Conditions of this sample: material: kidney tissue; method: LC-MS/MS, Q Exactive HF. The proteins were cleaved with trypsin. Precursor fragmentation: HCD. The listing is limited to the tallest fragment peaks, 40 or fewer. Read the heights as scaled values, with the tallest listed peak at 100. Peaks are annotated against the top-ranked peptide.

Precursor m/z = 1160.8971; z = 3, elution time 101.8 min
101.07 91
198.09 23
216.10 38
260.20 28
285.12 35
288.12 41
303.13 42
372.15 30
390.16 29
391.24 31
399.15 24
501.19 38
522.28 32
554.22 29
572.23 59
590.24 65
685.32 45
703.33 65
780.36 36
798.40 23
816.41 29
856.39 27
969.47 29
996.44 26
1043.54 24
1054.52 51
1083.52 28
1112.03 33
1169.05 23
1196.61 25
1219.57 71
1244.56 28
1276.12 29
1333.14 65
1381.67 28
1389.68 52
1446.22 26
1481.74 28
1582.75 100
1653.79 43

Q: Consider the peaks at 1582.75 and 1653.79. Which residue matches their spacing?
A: The match is alanine (A): gap 71.04, residue mass 71.04.

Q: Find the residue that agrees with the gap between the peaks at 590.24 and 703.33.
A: They sit 113.09 apart, and that matches leucine or isoleucine (L/I) (residue mass 113.08).

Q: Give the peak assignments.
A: 260.20 is y2 +IK; 391.24 is y3 +M; 522.28 is y4 +M; 780.36 is y6 +EE; 996.44 is y8 +TD; 1244.56 is y10 +TF; 1582.75 is y13 +PLQ; 1653.79 is y14 +A; 969.47 is y16^2 +HF; 1054.52 is y18^2 +GI; 1112.03 is y19^2 +N[+0.9840]; 1169.05 is y20^2 +N; 1219.57 is y21^2 +T; 1276.12 is y22^2 +I; 1333.14 is y23^2 +N; 1389.68 is y24^2 +L; 1446.22 is y25^2 +L; 1481.74 is y26^2 +A; 303.13 is b3 +SSQ; 390.16 is b4 +S; 590.24 is b6 +EA; 703.33 is b7 +L; 816.41 is b8 +L; 1043.54 is b10 +NI; 285.12 is b3-18; 372.15 is b4-18; 501.19 is b5-18; 572.23 is b6-18; 685.32 is b7-18; 798.40 is b8-18; 198.09 is internal SQ-18; 216.10 is internal SQ; 288.12 is internal SEA; 101.07 is imm Q

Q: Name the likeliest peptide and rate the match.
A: SSQSEALLNITNN[+0.9840]GIHFAPLQTFTDEEMMIK
P(correct): 98%